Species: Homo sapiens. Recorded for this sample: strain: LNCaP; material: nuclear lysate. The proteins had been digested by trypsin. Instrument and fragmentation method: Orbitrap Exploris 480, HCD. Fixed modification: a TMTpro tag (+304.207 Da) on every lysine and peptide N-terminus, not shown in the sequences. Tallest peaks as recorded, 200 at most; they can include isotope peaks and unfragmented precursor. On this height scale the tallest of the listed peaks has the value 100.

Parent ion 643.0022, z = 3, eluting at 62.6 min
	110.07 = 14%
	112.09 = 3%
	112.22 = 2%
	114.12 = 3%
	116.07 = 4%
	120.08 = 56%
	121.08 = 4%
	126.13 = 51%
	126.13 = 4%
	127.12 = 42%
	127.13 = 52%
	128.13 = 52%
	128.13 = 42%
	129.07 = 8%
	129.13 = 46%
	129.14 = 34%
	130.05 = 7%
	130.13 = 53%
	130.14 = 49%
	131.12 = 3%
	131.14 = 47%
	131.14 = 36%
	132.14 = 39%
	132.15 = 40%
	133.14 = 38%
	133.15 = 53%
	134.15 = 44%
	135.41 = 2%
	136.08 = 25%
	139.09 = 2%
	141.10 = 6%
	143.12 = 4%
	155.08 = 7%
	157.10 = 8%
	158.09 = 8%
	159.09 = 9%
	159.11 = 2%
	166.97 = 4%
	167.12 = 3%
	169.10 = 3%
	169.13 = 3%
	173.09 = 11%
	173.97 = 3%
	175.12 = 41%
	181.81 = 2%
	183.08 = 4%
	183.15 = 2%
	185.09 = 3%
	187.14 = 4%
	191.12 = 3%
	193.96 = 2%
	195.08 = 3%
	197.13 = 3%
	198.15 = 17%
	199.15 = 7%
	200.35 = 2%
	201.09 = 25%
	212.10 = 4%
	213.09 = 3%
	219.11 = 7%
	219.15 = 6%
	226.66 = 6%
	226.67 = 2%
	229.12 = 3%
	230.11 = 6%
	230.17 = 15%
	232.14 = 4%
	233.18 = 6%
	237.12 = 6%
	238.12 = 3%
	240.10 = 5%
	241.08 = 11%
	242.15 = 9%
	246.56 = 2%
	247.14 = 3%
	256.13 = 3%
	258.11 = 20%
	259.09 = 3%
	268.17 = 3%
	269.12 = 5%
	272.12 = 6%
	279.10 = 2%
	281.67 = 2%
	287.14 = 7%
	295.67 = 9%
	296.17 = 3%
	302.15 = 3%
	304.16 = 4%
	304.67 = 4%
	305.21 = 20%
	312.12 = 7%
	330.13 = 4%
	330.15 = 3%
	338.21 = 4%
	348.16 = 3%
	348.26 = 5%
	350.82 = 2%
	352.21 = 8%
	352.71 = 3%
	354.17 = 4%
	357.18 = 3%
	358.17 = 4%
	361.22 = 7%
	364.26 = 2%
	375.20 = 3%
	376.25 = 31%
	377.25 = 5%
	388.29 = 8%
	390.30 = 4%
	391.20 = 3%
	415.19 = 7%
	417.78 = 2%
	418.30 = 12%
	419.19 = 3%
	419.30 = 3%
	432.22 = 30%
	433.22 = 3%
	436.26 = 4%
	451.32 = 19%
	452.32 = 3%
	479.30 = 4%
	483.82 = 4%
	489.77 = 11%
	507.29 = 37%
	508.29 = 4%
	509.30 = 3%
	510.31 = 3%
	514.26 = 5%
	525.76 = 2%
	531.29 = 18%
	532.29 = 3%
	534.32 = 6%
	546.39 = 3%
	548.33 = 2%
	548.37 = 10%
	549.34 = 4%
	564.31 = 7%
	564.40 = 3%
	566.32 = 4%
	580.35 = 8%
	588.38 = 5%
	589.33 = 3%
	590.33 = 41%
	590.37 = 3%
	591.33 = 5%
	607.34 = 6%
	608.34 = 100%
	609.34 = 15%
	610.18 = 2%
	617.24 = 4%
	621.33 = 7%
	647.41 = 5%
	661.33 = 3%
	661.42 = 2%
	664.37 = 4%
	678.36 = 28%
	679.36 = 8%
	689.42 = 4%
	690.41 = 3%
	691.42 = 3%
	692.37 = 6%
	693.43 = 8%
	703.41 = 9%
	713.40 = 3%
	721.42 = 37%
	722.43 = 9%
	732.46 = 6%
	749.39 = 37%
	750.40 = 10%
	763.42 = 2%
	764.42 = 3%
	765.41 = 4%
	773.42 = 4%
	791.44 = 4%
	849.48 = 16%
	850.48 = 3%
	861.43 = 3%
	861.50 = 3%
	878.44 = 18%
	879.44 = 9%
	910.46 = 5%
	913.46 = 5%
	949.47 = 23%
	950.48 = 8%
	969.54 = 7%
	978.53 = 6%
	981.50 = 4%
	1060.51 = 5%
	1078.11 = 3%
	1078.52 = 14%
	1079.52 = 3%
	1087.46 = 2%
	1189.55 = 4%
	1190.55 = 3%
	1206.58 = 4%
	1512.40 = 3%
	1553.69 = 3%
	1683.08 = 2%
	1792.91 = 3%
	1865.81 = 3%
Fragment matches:
* 175.12 = y1
* 304.16 = y2
* 375.20 = y3
* 432.22 = y4
* 531.29 = y5
* 678.36 = y6
* 749.39 = y7
* 878.44 = y8
* 949.47 = y9
* 1078.52 = y10
* 1206.58 = y11
* 376.25 = b1
* 507.29 = b2
* 608.34 = b3
* 721.42 = b4
* 849.48 = b5
* 978.53 = b6
* 158.09 = y1-NH3
* 287.14 = y2-NH3
* 358.17 = y3-NH3
* 415.19 = y4-NH3
* 514.26 = y5-NH3
* 661.33 = y6-NH3
* 1060.51 = y10-H2O
* 1189.55 = y11-NH3
* 590.33 = b3-H2O
* 703.41 = b4-H2O
* 348.26 = a1
* 479.30 = a2
* 580.35 = a3
* 693.43 = a4
* 129.07 = int GA
* 157.10 = int VG
* 173.09 = int EA-CO
* 183.08 = int EA-H2O
* 191.12 = int AF-CO
* 201.09 = int EA
* 219.11 = int AF
* 219.15 = int FV-CO
* 230.11 = int QE-CO
* 240.10 = int QE-H2O
* 242.15 = int LQ
* 247.14 = int FV
* 258.11 = int QE
* 272.12 = int AEA
* 312.12 = int EAE-H2O
* 330.13 = int EAE
* 330.15 = int EAF-H2O
* 348.16 = int EAF
* 357.18 = int VGAE
* 419.19 = int AEAF
* 112.09 = imm(R-NH3)
* 120.08 = imm(F)
* 305.21 = intact tag
* 126.13 = reporter
* 126.13 = reporter
* 127.12 = reporter
* 127.13 = reporter
* 128.13 = reporter
* 128.13 = reporter
* 129.13 = reporter
* 129.14 = reporter
* 130.13 = reporter
* 130.14 = reporter
* 131.14 = reporter
* 131.14 = reporter
* 132.14 = reporter
* 132.15 = reporter
* 133.14 = reporter
* 133.15 = reporter
* 134.15 = reporter
* 121.08 = imm(F) isotope
* 377.25 = b1 isotope
* 433.22 = y4 isotope
* 508.29 = b2 isotope
* 509.30 = b2 2nd isotope
* 532.29 = y5 isotope
* 591.33 = b3-H2O isotope
* 609.34 = b3 isotope
* 679.36 = y6 isotope
* 722.43 = b4 isotope
* 750.40 = y7 isotope
* 850.48 = b5 isotope
* 879.44 = y8 isotope
* 950.48 = y9 isotope
* 1079.52 = y10 isotope
* 1190.55 = y11-NH3 isotope
Best candidate: AMTLQEAEAFVGAER
Conf.: secure
Lower-ranked matches: none close
Mods: only the fixed ones
Formula: C77[13C]7H136N20[15N]2O27S
Calculated monoisotopic mass: 1925.9842 Da
Precursor mass error: +0.3 ppm
Cleavages seen: 14 of 14
Protein match: Plexin-B2 (PLXNB2, O15031)
Taxon: Homo sapiens
Measured neutral mass: 1925.985 Da
Order not fixed by the main ion series: none